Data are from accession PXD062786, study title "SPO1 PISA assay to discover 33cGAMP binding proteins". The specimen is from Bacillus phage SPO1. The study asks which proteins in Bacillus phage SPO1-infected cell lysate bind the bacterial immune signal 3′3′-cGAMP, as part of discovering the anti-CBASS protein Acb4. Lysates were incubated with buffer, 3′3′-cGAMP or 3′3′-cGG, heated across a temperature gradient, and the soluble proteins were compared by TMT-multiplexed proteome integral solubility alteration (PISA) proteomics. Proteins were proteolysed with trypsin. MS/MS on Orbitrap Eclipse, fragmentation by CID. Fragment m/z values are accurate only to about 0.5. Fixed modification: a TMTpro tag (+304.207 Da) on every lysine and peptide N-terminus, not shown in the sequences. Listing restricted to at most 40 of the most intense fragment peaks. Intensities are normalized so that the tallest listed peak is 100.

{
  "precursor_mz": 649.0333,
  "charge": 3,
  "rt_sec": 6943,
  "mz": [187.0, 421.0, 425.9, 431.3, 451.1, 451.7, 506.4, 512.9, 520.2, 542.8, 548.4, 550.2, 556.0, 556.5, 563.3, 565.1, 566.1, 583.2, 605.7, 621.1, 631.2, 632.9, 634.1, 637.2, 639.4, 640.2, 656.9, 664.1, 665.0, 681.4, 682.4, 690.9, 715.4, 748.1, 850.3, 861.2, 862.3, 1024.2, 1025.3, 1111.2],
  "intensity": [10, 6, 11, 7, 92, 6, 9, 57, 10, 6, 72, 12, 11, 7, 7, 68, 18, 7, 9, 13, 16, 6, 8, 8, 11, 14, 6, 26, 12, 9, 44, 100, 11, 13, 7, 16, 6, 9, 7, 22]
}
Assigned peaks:
  451.1 y1
  565.1 y2
  664.1 y3
  850.3 y5
  542.8 y7^2+
  861.2 b5
  431.3 b5^2+
  1024.2 b6
  512.9 b6^2+
  548.4 b7^2+
  605.7 b8^2+
  690.9 b10^2+
  748.1 b4 or b11^2+
  566.1 y2 M+1
  665.0 y3 M+1
  862.3 b5 M+1
  1025.3 b6 M+1
Proposed sequence: DNLTLYAN[Deamidated]AVNK (prob. 98%)
Elemental formula: C74[13C]14H143N17[15N]4O27 | Theoretical neutral mass: 1944.0813 Da | Precursor mass error: -1.7 ppm | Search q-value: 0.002 | Neutral mass: 1944.078 Da | Stretches of unproven order: D1-L5